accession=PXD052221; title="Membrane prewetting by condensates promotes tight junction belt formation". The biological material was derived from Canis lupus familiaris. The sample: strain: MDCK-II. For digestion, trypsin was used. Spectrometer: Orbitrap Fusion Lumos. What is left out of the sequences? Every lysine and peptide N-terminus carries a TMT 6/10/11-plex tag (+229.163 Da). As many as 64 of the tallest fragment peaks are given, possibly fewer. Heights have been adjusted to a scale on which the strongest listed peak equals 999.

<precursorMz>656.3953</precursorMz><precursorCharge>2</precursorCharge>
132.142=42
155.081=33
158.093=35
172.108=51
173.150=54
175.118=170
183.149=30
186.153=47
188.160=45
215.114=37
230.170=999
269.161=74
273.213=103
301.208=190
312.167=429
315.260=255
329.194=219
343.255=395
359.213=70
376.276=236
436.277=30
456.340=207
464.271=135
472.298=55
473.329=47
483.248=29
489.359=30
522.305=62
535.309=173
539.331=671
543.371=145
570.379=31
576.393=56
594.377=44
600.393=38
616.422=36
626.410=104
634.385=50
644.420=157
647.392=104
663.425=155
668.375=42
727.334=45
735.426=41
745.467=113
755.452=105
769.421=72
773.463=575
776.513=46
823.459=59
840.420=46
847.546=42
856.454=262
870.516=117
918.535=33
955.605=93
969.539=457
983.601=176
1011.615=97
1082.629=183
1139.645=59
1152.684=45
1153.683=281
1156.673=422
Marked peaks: 155.081 = internal-PG | 158.093 = y1-NH3 | 175.118 = y1 | 215.114 = y2-NH3 | 230.170 = tag ion | 312.167 = y3-NH3 | 315.260 = a1 | 329.194 = y3 | 343.255 = b1 | 456.340 = b2 | 522.305 = y5-NH3 | 539.331 = y5 | 543.371 = b3 | 616.422 = a4 | 626.410 = b4-H2O | 644.420 = b4 | 647.392 = precursor-H2O++ | 668.375 = y6 | 745.467 = a5 | 755.452 = b5-H2O | 769.421 = y7 | 773.463 = b5 | 856.454 = y8 | 870.516 = b6 | 955.605 = a7 | 969.539 = y9 | 983.601 = b7
Call: IISTEPLPGR, probability 99%
Mass error: -0.0 ppm; Share of listed intensity explained: 65%; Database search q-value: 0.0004